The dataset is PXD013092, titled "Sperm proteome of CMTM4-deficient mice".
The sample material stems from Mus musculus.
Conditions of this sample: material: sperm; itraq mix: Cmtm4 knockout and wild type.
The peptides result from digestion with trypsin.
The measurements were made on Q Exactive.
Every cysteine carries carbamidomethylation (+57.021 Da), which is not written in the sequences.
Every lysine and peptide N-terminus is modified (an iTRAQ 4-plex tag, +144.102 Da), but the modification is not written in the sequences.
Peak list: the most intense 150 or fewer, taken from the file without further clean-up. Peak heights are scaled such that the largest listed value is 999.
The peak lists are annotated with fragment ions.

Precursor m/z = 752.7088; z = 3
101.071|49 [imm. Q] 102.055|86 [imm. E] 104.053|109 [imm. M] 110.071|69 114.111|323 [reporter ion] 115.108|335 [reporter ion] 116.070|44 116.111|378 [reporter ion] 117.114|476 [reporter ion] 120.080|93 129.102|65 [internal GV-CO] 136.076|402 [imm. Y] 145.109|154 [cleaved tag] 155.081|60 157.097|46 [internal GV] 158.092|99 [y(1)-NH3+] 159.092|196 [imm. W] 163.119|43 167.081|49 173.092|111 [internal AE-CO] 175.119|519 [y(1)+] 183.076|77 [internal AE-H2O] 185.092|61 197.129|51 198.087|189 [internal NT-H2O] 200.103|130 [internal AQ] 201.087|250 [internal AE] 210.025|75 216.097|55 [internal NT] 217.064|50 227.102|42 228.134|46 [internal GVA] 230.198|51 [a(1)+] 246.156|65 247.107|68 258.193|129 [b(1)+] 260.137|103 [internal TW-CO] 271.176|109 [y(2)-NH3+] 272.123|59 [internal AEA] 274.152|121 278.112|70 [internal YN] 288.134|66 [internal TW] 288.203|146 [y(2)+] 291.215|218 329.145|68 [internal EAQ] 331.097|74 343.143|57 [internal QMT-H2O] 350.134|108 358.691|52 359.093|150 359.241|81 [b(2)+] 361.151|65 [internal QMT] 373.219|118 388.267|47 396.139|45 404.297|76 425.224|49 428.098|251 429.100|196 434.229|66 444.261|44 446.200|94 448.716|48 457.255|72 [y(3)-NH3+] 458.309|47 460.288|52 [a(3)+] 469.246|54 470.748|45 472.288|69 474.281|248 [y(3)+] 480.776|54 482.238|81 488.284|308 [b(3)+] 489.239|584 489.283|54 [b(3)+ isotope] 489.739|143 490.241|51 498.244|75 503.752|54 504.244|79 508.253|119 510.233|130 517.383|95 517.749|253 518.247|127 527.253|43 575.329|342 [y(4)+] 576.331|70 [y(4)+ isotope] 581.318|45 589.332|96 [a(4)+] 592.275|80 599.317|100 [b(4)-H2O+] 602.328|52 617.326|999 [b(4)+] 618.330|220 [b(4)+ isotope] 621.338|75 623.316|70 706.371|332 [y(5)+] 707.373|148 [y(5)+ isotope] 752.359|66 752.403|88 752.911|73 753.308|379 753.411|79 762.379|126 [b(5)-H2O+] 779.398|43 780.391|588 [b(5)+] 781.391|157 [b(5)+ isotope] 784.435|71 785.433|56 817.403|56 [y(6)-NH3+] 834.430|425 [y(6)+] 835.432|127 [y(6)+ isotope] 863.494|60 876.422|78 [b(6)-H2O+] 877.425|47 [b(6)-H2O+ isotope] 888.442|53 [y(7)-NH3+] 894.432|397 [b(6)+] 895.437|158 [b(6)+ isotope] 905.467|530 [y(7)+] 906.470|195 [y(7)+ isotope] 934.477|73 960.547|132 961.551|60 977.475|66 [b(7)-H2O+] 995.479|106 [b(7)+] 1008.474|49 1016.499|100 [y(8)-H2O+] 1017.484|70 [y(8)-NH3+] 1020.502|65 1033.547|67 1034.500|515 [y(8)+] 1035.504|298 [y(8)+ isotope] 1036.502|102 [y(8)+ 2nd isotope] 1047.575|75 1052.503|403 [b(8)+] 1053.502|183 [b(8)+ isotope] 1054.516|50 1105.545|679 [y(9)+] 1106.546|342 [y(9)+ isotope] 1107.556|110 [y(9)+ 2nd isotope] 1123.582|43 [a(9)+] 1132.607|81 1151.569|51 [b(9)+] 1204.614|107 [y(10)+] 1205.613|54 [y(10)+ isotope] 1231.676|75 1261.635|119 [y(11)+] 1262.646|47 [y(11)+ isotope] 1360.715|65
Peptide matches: {"LTEEYNTGVAEAQMTWLR": "99%"}
Precursor mass error: +1.4 ppm | Bonds covered: 17 of 17 | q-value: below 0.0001 | Protein: Coiled-coil domain-containing protein 40 (Ccdc40, Q8BI79) | Residues whose order the peaks leave open: none